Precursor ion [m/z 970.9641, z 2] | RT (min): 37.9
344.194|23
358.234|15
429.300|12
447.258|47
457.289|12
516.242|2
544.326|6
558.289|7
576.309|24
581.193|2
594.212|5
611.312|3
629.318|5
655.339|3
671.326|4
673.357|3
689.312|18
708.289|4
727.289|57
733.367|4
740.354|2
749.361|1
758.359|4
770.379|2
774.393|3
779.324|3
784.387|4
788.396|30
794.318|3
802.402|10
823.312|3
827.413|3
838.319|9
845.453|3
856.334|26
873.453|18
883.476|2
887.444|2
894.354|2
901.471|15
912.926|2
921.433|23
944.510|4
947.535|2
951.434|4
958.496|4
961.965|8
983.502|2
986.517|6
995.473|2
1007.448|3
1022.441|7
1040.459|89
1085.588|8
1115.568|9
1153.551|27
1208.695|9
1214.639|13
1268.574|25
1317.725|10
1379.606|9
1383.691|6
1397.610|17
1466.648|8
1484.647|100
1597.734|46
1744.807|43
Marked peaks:
447.258  y4
576.309  y5
727.289  y6
856.334  y7
1040.459  y9
1153.551  y10
1268.574  y11
1397.610  y12
1484.647  y13
1597.734  y14
1744.807  y15
921.433  y16^2+
344.194  b3
457.289  b4
673.357  b6
788.396  b7
901.471  b8
1085.588  b10
1214.639  b11
558.289  y5-18
838.319  y7-18
1022.441  y9-18
1379.606  y12-18
1466.648  y13-18
912.926  y16-17^2+
655.339  b6-18
770.379  b7-18
961.965  precursor-18^2+
Leading candidate: VPFISEDIALEC[+47.9847]EGKDK
Assignment confidence: 90%
Elemental formula: C83H133N19O32S
Precursor error: +2.7 ppm
Matched intensity: 77%
Protein: Photosystem I reaction center subunit N, chloroplastic (PSAN, P49107)
Position in protein: 144-160
Measured neutral mass: 1939.914 Da
Residues whose order the peaks leave open: A9-L10, G14-K17

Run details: The sample comes from Arabidopsis thaliana. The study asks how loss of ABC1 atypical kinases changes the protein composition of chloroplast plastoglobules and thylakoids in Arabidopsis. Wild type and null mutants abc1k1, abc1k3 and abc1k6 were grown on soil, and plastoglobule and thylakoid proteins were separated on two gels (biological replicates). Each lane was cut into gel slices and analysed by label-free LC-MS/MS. The sample: strain: Col-0; time: 2.5 weeks growth; medium: soil, 16 hour photoperiod. Proteins were subjected to digestion with trypsin. The instrument in this experiment was Q Exactive.